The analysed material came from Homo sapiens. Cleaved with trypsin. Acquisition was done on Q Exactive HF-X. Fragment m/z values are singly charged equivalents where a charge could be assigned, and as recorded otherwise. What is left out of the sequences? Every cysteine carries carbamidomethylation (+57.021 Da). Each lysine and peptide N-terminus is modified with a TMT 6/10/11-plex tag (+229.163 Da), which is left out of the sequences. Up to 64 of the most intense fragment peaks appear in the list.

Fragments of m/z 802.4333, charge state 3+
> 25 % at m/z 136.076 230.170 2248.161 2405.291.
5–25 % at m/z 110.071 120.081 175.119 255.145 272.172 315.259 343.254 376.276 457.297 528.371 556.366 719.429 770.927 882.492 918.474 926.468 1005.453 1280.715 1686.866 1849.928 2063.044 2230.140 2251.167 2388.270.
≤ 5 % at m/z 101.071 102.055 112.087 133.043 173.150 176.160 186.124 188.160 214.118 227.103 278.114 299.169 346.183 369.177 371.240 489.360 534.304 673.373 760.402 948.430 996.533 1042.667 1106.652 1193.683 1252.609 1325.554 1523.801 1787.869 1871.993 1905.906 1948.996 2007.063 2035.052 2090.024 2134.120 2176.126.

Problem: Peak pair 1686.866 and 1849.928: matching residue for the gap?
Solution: Peak-to-peak difference 163.062; matches tyrosine (Y), residue mass 163.063.

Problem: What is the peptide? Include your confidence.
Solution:
1. INVYYNESSSQKYVPR, 99%

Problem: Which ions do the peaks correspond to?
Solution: 101.071 is Q immonium, 102.055 is E immonium, 112.087 is R-NH3 immonium, 136.076 is Y immonium, 175.119 is y1, 186.124 is y3^2, 230.170 is intact tag, 255.145 is y2-NH3, 272.172 is y2, 315.259 is a1, 343.254 is b1, 371.240 is y3, 457.297 is b2, 528.371 is a3, 534.304 is y4, 556.366 is b3, 719.429 is b4, 882.492 is b5, 996.533 is b6, 1106.652 is y7, 1193.683 is y8, 1280.715 is y9, 1523.801 is y11, 1686.866 is y12, 1849.928 is y13, 1871.993 is b12, 1948.996 is y14, 2007.063 is a13, 2035.052 is b13, 2063.044 is y15, 2134.120 is b14, 2405.291 is parent